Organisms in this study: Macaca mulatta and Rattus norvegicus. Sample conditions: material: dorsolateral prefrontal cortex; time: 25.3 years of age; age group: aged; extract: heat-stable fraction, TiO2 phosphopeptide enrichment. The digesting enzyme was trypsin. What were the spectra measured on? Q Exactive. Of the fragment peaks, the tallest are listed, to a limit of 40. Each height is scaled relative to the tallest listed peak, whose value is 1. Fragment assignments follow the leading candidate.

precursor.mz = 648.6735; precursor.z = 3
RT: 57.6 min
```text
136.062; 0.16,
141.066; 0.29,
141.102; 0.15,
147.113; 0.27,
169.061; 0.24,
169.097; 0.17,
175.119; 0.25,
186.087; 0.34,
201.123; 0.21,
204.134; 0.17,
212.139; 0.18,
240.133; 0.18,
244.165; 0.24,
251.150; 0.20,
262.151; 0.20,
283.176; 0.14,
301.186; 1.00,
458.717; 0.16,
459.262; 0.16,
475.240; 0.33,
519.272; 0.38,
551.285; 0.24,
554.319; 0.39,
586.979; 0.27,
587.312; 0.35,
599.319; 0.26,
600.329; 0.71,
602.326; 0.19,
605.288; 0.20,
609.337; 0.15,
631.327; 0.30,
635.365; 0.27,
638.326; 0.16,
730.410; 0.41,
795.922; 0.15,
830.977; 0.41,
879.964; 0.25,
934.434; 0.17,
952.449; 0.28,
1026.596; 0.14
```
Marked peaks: 147.113 = y1 +K; 204.134 = y2 +G; 301.186 = y3 +P; 459.262 = y5 +SA; 730.410 = y8 +GTI; 1026.596 = y11 +PAK; 795.922 = y16(2+); 879.964 = y18(2+) +PA; 586.979 = y18(3+); 186.087 = b2 +AN; 283.176 = y3-18; 830.977 = y18-98(2+); 169.061 = b2-17; 240.133 = PAA internal; 587.312 = y18(3+) M+1
Interpretation: ANPAAVRAS[Phospho]PAKGTISAPGK - 0.90
Mods: phosphorylation on S9 | Elemental formula: C80H139N26O28P | Calculated monoisotopic mass: 1942.9990 Da | Mass error: -0.2 ppm | Precursor neutral mass: 1942.999 Da